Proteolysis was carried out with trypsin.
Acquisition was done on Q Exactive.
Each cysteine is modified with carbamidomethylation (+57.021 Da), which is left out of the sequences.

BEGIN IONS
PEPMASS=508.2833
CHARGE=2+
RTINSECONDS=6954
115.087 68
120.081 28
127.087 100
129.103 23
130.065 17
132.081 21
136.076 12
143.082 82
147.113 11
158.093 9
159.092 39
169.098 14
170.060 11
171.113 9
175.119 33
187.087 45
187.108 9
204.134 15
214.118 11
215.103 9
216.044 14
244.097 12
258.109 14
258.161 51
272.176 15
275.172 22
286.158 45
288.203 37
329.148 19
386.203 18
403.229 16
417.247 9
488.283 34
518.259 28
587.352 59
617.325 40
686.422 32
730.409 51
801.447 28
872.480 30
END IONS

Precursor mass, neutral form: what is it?
Computed: 1014.552 Da. Method: (m/z − 1.00728) × 2.

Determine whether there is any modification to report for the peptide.
None to report.

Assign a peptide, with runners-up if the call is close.
VWIVDQAGK (prob. 99%)

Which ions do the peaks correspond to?
730.41,y7
258.16,a2
286.16,b2
617.33,y6
159.09,W immonium
518.26,y5
129.10,y1-H2O
275.17,y3
386.20,y4-NH3
403.23,y4
204.13,y2
147.11,y1
187.11,y2-NH3

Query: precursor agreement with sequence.
The theoretical m/z is 508.2822, which gives an error of +2.2 ppm.

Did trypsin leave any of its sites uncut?
No missed cleavages.

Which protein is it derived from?
Glutamine--fructose-6-phosphate aminotransferase [isomerizing] (glmS, Q7WE36), residues 223 to 231.

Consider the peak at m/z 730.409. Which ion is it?
The ion observed at m/z 730.409 is y7. It represents the last 7 residues (IVDQAGK), charge 1+.